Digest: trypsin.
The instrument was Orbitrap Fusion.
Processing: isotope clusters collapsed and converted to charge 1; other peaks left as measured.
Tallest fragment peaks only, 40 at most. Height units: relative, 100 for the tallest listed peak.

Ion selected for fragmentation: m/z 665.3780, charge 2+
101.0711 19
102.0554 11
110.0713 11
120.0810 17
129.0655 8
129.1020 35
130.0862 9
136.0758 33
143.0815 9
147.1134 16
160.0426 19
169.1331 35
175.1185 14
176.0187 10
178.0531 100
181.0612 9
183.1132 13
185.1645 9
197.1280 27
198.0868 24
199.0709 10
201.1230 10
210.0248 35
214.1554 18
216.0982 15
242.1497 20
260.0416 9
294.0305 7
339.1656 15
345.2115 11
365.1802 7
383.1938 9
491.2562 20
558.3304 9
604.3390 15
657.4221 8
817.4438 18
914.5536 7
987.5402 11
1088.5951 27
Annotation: y1 +R = 175.1185, y5 = 491.2562, y6 +I = 604.3390, y8 +NV = 817.4438, y10 +GL = 987.5402, y11 +T = 1088.5951, b2 +QL = 242.1497, b4-NH3 = 383.1938, a1 = 101.0711, a2 = 214.1554
Suggested sequence: QLTGLNVIGTASR
ID confidence: 99%
Other contenders: none
Chemical formula: C56H100N18O19
Monoisotopic mass: 1328.7412 Da
Explained intensity: 24%
Order not shown by the fragments: Q1-L2, G4-L5, N6-V7, G9-S12